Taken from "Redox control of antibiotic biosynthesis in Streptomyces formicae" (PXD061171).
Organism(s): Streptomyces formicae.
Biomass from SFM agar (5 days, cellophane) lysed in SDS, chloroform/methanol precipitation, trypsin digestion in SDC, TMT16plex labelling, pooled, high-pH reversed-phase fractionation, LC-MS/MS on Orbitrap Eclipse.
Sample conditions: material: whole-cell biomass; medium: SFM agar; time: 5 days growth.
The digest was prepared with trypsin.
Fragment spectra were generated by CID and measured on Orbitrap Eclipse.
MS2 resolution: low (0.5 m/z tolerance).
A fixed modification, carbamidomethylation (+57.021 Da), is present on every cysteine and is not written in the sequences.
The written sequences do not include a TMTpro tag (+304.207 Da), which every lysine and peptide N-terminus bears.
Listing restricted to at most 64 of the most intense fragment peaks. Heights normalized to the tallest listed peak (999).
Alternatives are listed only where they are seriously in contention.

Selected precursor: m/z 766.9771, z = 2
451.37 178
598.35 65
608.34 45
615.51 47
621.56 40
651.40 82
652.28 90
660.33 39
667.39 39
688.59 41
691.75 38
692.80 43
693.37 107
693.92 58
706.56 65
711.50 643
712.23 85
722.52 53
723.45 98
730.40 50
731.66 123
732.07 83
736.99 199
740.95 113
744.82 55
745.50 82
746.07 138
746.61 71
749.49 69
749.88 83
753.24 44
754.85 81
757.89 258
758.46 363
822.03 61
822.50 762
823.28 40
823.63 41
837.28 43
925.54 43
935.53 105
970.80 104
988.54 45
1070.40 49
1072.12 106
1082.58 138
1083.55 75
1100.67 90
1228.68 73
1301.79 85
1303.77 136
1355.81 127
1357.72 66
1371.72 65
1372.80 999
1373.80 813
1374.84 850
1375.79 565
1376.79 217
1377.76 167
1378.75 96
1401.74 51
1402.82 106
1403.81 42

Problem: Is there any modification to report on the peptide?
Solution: No, there is none to report.

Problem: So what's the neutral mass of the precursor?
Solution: The calculation (m/z − 1.00728) × 2 returns 1531.940 Da.

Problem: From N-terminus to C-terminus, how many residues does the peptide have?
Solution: Residue count: 7.

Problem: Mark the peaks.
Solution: y1 +K 451.37; y2 +F 598.35; y3 +L 711.50; y5 +VD 925.54; b2 +FR 608.34; b4 +VD 822.50; b5 +L 935.53; b6 +F 1082.58; parent-H2O²⁺ 758.46; b6 M+1 1083.55

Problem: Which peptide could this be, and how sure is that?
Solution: FRVDLFK
Confidence: very likely, 95%

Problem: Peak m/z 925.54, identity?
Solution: The ion at m/z 925.54 is y5, corresponding to the last 5 residues (VDLFK), charge 1+.